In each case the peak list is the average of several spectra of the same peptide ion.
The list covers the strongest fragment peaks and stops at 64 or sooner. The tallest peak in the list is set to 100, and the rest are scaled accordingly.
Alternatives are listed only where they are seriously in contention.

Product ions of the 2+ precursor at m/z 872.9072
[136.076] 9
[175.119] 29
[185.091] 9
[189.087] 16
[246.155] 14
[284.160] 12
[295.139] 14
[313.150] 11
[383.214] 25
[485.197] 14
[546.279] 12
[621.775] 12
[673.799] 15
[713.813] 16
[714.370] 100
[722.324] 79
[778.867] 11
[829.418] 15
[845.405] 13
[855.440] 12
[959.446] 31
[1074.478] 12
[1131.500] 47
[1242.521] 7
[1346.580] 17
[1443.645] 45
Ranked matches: {"TSIPSQGDNMPAYHAR": 0.99}
Calculated monoisotopic mass: 1743.7999 Da | Share of listed intensity explained: 95% | Bonds covered: 12 of 15 | Protein match: Putative carboxymethylenebutenolidase (ysgA, P56262) | Position in protein: 33-48
Explained peaks: 136.076 (immonium Y) | 175.119 (y1) | 185.091 (internal-PS) | 189.087 (b2) | 246.155 (y2) | 284.160 (b3-H2O) | 295.139 (internal-PSQ-H2O) | 313.150 (internal-PSQ) | 383.214 (y3) | 485.197 (internal-PSQGD) | 546.279 (y4) | 621.775 (y11-NH3++) | 673.799 (y12++) | 713.813 (y13-NH3++) | 714.370 (y6) | 722.324 (y13++) | 778.867 (y14++) | 845.405 (y7) | 959.446 (y8) | 1074.478 (y9) | 1131.500 (y10) | 1242.521 (y11-NH3) | 1346.580 (y12) | 1443.645 (y13)

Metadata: The material is from Escherichia coli. Peptide fragmentation: HCD.